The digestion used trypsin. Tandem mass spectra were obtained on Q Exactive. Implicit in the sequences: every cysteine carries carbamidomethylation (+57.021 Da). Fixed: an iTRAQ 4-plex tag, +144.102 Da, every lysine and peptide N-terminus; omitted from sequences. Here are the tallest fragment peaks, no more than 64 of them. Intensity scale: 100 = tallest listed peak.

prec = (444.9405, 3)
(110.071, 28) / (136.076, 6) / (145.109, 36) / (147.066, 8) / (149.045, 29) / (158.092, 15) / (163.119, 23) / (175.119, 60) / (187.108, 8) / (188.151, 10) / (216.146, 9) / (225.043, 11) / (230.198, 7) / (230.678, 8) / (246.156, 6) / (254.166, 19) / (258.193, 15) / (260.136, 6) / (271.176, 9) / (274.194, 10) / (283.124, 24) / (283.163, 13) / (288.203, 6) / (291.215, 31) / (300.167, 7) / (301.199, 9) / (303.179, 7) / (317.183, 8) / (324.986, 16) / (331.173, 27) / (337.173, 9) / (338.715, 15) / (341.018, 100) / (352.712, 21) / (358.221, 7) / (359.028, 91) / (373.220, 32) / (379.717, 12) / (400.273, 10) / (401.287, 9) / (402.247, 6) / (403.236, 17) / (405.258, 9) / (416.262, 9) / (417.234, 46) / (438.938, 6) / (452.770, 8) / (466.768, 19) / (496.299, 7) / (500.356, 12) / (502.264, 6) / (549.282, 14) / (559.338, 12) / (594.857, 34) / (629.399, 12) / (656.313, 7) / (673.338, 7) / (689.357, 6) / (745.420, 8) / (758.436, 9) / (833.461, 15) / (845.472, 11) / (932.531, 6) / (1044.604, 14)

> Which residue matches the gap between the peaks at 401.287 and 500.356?
The spacing of 99.069 matches valine (V), whose residue mass is 99.068.

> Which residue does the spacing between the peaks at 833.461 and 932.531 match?
Gap: 99.070 | Match: valine (V) | Residue mass: 99.068

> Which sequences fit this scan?
AKSEEVILR (confidence 99%)

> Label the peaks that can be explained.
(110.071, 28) ? / (136.076, 6) ? / (145.109, 36) tag ion / (147.066, 8) ? / (149.045, 29) ? / (158.092, 15) y1-NH3 / (163.119, 23) ? / (175.119, 60) y1 / (187.108, 8) ? / (188.151, 10) a1 / (216.146, 9) b1 / (225.043, 11) ? / (230.198, 7) ? / (230.678, 8) ? / (246.156, 6) ? / (254.166, 19) ? / (258.193, 15) ? / (260.136, 6) ? / (271.176, 9) y2-NH3 / (274.194, 10) ? / (283.124, 24) ? / (283.163, 13) ? / (288.203, 6) y2 / (291.215, 31) ? / (300.167, 7) ? / (301.199, 9) ? / (303.179, 7) ? / (317.183, 8) ? / (324.986, 16) ? / (331.173, 27) ? / (337.173, 9) ? / (338.715, 15) ? / (341.018, 100) ? / (352.712, 21) b4²⁺ / (358.221, 7) ? / (359.028, 91) ? / (373.220, 32) ? / (379.717, 12) ? / (400.273, 10) ? / (401.287, 9) y3 / (402.247, 6) ? / (403.236, 17) ? / (405.258, 9) ? / (416.262, 9) ? / (417.234, 46) b5²⁺ / (438.938, 6) precursor-H2O³⁺ / (452.770, 8) ? / (466.768, 19) b6²⁺ / (496.299, 7) ? / (500.356, 12) y4 / (502.264, 6) ? / (549.282, 14) ? / (559.338, 12) y8²⁺ / (594.857, 34) ? / (629.399, 12) y5 / (656.313, 7) ? / (673.338, 7) ? / (689.357, 6) ? / (745.420, 8) ? / (758.436, 9) y6 / (833.461, 15) b5 / (845.472, 11) y7 / (932.531, 6) b6 / (1044.604, 14) ?

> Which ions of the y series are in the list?
y1, y2, y3, y4, y5, y6, y7 and y8.

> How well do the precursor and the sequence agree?
With a calculated m/z of 444.9412, the error comes to -1.5 ppm.

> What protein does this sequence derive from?
Acrosin-binding protein (Acrbp, Q3V140), residues 518 to 526.